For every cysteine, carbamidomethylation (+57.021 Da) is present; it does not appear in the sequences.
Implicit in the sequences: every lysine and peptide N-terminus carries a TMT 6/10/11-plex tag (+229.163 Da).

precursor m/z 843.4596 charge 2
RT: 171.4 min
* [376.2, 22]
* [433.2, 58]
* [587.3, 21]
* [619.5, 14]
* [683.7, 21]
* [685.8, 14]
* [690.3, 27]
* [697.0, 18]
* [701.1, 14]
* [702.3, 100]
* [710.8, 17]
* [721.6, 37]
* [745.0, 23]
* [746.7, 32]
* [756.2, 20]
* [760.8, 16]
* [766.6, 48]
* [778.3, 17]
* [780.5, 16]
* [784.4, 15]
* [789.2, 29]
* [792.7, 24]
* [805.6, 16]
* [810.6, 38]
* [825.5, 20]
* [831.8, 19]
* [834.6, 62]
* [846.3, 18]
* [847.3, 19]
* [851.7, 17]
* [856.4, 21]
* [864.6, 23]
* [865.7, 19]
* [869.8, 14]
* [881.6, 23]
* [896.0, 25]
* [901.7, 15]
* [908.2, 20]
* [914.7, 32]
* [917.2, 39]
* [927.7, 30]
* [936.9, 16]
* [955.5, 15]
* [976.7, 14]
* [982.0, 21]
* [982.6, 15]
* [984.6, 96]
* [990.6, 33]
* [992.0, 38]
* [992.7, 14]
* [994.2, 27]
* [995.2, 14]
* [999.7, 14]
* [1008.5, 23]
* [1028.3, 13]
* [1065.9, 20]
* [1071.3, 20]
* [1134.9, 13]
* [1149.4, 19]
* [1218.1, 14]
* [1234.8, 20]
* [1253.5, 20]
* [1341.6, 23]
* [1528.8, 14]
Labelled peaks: 376.2: y(1)+ | 433.2: y(2)+ | 690.3: y(5)+ | 984.6: y(7)+ | 1341.6: y(10)+ | 587.3: b(3)+ | 702.3: b(4)+ | 1253.5: b(9)+ | 834.6: prec-H2O++
Candidate: DLEDFFSAVGK
Assignment confidence: 95%
Modified residues: only the fixed ones
Molecular formula: C72[13C]8H122N14[15N]2O23
Mass error: -1.9 ppm
Share of listed intensity explained: 27%
Backbone bonds with an ion: 6 of 10
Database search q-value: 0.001
Source protein: Probable RNA-binding protein 23 (RBM23, Q86U06)
Observed mass: 1684.905 Da
Order not fixed by the main ion series: L2-E3, S7-V9

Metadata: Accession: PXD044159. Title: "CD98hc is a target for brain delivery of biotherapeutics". The sample was prepared from Homo sapiens. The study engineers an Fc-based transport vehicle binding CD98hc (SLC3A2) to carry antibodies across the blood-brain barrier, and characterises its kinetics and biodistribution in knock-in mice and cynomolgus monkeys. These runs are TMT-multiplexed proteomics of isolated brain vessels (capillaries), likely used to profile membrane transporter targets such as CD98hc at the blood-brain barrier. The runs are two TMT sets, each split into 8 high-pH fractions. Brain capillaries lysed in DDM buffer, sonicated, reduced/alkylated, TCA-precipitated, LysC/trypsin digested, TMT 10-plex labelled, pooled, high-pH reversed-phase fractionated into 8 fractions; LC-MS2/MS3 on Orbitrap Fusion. Proteolysis: trypsin. These are CID spectra acquired on Orbitrap Fusion. Fragment tolerance: 0.5 m/z.